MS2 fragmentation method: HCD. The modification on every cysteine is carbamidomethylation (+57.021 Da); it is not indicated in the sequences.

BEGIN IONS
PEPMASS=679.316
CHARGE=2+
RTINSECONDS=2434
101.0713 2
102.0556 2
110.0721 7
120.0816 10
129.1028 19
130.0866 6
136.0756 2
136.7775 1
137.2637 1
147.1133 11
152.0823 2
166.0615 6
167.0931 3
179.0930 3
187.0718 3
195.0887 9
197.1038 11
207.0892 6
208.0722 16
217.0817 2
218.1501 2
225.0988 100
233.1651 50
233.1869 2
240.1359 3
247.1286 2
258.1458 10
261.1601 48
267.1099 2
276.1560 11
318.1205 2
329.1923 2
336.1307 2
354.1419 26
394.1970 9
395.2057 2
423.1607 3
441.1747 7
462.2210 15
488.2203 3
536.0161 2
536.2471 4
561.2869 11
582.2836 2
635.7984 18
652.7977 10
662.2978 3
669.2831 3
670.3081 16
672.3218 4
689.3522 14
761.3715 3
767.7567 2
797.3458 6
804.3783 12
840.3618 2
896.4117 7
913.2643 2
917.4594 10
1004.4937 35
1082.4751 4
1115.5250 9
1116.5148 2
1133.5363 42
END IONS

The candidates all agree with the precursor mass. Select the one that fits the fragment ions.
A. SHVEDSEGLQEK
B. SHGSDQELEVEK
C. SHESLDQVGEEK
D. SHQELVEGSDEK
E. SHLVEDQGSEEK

C: SHESLDQVGEEK. How many b and y ions match? 6 for A, 6 for B, 17 for C, 6 for D and 6 for E.

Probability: 0.99
Interpreted peaks: 101.0713 [imm Q] | 102.0556 [imm E] | 110.0721 [imm H] | 129.1028 [y1-H2O] | 130.0866 [y1-NH3] | 147.1133 [y1] | 187.0718 [internal GE] | 197.1038 [a2] | 207.0892 [b2-H2O] | 217.0817 [internal ES] | 225.0988 [b2] | 258.1458 [y2-H2O] | 267.1099 [internal HE] | 276.1560 [y2] | 336.1307 [b3-H2O] | 354.1419 [b3] | 423.1607 [b4-H2O] | 441.1747 [b4] | 462.2210 [y4] | 536.2471 [b5-H2O] | 561.2869 [y5] | 635.7984 [y11 2+] | 669.2831 [b6] | 670.3081 [prec-H2O 2+] | 672.3218 [y6-NH3] | 689.3522 [y6] | 797.3458 [b7] | 804.3783 [y7] | 896.4117 [b8] | 917.4594 [y8] | 1004.4937 [y9] | 1082.4751 [b10] | 1115.5250 [y10-H2O] | 1116.5148 [y10-NH3] | 1133.5363 [y10]